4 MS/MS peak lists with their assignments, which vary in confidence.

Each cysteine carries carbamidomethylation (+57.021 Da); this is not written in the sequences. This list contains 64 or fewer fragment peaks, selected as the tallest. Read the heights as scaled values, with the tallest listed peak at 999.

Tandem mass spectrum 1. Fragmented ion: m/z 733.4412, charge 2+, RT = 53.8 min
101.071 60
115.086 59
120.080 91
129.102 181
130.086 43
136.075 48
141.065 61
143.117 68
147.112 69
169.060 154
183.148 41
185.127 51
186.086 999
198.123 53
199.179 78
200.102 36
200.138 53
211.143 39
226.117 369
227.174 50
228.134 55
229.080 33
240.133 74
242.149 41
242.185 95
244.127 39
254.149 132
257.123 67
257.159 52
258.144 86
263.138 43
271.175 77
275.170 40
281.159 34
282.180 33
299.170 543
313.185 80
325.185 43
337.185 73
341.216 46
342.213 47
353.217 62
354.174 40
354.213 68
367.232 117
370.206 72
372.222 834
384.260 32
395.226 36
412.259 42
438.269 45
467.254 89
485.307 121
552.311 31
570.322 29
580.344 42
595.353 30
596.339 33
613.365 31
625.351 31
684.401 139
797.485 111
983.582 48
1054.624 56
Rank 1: ANLIASVLAQIPQK
Reliability: 99%
Other contenders: none
Modified residues: none
Formula: C66H116N18O19
Residues whose order the peaks leave open: A1-N2
Explained peaks:
| m/z | ion |
|---|---|
| 186.09 | b2 |
| 372.22 | y3 |
| 299.17 | b3 |
| 226.12 | internal PQ |
| 129.10 | y1-H2O |
| 169.06 | b2-NH3 |
| 684.40 | y6 |
| 485.31 | y4 |
| 797.49 | y7 |
| 258.14 | y2-NH3 |
| 313.19 | internal LAQ |
| 199.18 | internal LI-CO |
| 271.18 | a3 |
| 147.11 | y1 |
| 354.21 | y3-H2O |
| 101.07 | Q immonium |
| 1054.62 | y10 |
| 228.13 | internal NL |
| 198.12 | internal PQ-CO |
| 200.14 | internal NL-CO |
| 257.16 | y2-H2O |
| 185.13 | internal IA |
| 227.17 | internal LI |
| 983.58 | y9 |
| 341.22 | internal NLI |
| 130.09 | y1-NH3 |
| 183.15 | internal IP-CO |
| 242.15 | internal QI |
| 275.17 | y2 |
| 211.14 | internal IP |
| 395.23 | b4-NH3 |
| 200.10 | internal AQ |
| 281.16 | b3-H2O |
| 596.34 | y5-NH3 |
| 613.37 | y5 |
| 552.31 | b6-H2O |
| 570.32 | b6 |

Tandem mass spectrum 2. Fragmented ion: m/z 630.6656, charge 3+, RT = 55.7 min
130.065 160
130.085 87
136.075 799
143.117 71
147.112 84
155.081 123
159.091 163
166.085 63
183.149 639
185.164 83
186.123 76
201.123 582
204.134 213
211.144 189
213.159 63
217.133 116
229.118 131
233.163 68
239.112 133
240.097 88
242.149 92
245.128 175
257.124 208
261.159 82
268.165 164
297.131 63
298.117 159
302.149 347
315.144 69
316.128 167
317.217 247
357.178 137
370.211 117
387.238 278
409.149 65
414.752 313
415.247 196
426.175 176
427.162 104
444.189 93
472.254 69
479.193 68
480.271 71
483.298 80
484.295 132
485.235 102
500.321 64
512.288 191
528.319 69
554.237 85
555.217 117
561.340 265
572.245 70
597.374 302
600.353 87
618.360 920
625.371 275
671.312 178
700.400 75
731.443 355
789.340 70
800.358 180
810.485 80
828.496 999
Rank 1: DIQQWEYVPLGPFLGK
Reliability: 99%
Other contenders: none
Modified residues: none
Formula: C91H132N20O24
Residues whose order the peaks leave open: D1-I2, Y7-V8, P12-F13
Explained peaks:
| m/z | ion |
|---|---|
| 828.50 | y8 |
| 618.36 | y6 |
| 136.08 | Y immonium |
| 183.15 | internal PL-CO |
| 201.12 | a2 |
| 731.44 | y7 |
| 302.15 | internal GPF |
| 414.75 | y8^2 |
| 625.37 | internal PLGPFL |
| 561.34 | y5 |
| 317.22 | y3 |
| 204.13 | y2 |
| 257.12 | internal QQ |
| 512.29 | internal PLGPF |
| 211.14 | internal PL |
| 800.36 | b6 |
| 671.31 | b5 |
| 426.18 | internal QWE-H2O |
| 245.13 | internal PF |
| 316.13 | internal WE |
| 268.17 | internal PLG |
| 159.09 | W immonium |
| 298.12 | internal WE-H2O |
| 357.18 | b3 |
| 229.12 | b2 |
| 155.08 | internal GP |
| 217.13 | internal PF-CO |
| 485.24 | b4 |
| 444.19 | internal QWE |
| 242.15 | internal IQ |
| 130.09 | y1-NH3 |
| 147.11 | y1 |
| 261.16 | internal FL |
| 186.12 | y2-H2O |
| 572.25 | internal QQWE |
| 315.14 | internal QW |
| 479.19 | internal WEY |
| 233.16 | internal FL-CO |

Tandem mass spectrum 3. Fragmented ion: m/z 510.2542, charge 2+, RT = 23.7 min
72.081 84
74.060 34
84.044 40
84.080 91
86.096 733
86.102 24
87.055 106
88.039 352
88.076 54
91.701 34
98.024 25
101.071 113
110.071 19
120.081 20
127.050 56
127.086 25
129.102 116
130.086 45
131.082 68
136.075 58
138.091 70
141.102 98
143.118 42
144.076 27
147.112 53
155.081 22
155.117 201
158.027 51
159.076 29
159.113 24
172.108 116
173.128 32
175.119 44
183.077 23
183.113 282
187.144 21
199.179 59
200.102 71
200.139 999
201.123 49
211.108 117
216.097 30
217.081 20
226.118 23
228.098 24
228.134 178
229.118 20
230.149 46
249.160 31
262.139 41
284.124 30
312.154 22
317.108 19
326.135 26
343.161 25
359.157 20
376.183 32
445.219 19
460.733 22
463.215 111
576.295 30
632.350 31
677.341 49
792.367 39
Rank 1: NLDTLSNDK
Reliability: 99%
Other contenders: none
Modified residues: none
Formula: C41H70N12O18
Residues whose order the peaks leave open: N1-L2
Explained peaks:
| m/z | ion |
|---|---|
| 200.14 | a2 |
| 86.10 | L/I immonium |
| 88.04 | D immonium |
| 183.11 | internal LS-H2O |
| 228.13 | b2 |
| 211.11 | b2-NH3 |
| 129.10 | y1-H2O |
| 463.22 | y4 |
| 87.06 | a1 |
| 84.08 | K-NH3 immonium |
| 147.11 | y1 |
| 201.12 | internal LS |
| 677.34 | y6 |
| 130.09 | y1-NH3 |
| 262.14 | y2 |
| 792.37 | y7 |
| 74.06 | T immonium |
| 376.18 | y3 |
| 173.13 | internal LS-CO |
| 576.30 | y5 |
| 326.14 | b3-NH3 |
| 343.16 | b3 |
| 217.08 | internal DT |
| 229.12 | internal LD |
| 359.16 | y3-NH3 |
| 317.11 | internal SND |

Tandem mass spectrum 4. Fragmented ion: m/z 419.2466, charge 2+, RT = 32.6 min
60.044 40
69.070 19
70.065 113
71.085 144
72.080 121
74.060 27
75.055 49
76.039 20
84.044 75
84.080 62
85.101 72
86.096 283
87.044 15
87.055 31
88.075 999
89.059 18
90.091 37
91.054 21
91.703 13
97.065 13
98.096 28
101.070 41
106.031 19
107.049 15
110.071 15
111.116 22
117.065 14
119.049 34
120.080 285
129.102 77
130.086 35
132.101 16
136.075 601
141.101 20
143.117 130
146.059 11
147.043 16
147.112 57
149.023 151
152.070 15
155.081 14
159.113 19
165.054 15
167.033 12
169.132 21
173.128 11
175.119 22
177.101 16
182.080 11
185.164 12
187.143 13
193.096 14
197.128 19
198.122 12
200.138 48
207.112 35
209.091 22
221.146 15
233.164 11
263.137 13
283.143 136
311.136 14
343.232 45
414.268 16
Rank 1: YFIAPVK
Reliability: 35%
Other contenders: none
Explained peaks:
| m/z | ion |
|---|---|
| 136.08 | Y immonium |
| 120.08 | F immonium |
| 86.10 | L/I immonium |
| 283.14 | a2 |
| 72.08 | V immonium |
| 70.07 | P immonium |
| 129.10 | y1-H2O |
| 84.08 | K-NH3 immonium |
| 147.11 | y1 |
| 343.23 | y3 |
| 130.09 | y1-NH3 |
| 414.27 | y4 |
| 311.14 | b2 |

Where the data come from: Digestion of the proteins employed trypsin. The technique used to fragment the peptides was HCD.